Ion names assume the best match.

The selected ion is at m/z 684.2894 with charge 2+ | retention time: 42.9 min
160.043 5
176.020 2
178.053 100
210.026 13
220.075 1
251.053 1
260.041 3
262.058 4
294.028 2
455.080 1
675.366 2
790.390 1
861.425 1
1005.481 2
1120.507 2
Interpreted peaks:
a2	220.075
y5	675.366
y6	790.390
y7	861.425
y9	1005.481
y10	1120.507
Best candidate: C(+57.02)SDGSADC(+57.02)INIR (90%)
Chemical formula: C51H86N18O22S2
Theoretical neutral mass: 1366.5605 Da
Bonds covered: 5 of 11
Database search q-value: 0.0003
Measured neutral mass: 1366.564 Da
Residues whose order the peaks leave open: C1-S2, G4-S5, C8-R12

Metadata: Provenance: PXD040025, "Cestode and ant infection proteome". Species: Temnothorax nylanderi. Proteins were proteolysed with trypsin. Instrument and fragmentation method: Q Exactive HF, HCD.